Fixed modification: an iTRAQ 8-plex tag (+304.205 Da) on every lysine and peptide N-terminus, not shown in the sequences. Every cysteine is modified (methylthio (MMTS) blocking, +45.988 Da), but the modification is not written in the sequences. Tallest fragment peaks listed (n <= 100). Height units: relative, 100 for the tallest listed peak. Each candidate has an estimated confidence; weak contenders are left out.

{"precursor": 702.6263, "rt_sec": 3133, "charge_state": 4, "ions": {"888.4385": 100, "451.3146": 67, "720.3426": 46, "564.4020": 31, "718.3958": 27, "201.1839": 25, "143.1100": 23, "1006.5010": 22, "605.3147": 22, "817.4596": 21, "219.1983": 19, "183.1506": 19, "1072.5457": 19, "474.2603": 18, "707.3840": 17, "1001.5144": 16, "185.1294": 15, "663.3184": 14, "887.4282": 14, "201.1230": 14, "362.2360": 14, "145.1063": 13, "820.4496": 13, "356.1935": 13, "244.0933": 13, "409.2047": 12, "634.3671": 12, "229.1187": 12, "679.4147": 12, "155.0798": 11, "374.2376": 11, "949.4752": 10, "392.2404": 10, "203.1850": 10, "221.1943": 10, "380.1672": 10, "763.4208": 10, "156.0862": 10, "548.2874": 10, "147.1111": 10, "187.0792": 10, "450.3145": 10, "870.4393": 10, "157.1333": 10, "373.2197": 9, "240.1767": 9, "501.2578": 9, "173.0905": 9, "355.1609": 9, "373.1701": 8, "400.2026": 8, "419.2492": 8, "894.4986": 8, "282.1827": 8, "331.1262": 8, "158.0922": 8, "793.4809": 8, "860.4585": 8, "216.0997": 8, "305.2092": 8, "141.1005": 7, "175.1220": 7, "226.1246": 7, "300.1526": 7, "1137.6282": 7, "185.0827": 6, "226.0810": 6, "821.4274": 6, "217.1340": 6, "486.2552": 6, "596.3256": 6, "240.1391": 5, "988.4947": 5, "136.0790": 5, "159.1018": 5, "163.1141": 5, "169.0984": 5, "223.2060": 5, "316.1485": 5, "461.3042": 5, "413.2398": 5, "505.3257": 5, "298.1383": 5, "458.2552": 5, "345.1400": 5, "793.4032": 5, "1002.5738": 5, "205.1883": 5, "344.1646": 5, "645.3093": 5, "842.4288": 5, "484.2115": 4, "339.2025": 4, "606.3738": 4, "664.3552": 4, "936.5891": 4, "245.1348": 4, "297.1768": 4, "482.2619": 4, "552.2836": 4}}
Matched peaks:
888.4385: b7
451.3146: y1
720.3426: b5
564.4020: y2
1072.5457: b9
1001.5144: b8
663.3184: b4
362.2360: b1
679.4147: y3
548.2874: b3
870.4393: b7-H2O
373.1701: int. DLSG
419.2492: b2
894.4986: y5
793.4809: y4
305.2092: tag ion
300.1526: int. AID
316.1485: int. DLS
413.2398: int. IAID
298.1383: int. DLS-H2O
345.1400: int. NET
645.3093: b4-H2O
339.2025: int. GPAI
Best match: GGEDGPAIAIDLSGINETNDLK
Estimated confidence: confident
Theoretical neutral mass: 2806.4810 Da; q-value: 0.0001; Protein's organism: Homo sapiens; Observed mass: 2806.476 Da; Residues whose order the peaks leave open: P6-A7, I10-E17
Looks chimeric with: SLEEGEGPIAVIMTPTR, charge 3, m/z 702.05; its peaks: y3 373.2197, b2 505.3257, b3 634.3671, y7 817.4596, b6 949.4752

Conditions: The sample comes from Homo sapiens. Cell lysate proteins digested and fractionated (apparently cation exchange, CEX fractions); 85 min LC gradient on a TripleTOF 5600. Recorded for this sample: strain: Calu-3; material: cells. Protein digestion was performed with trypsin. MS/MS acquired on TripleTOF 5600.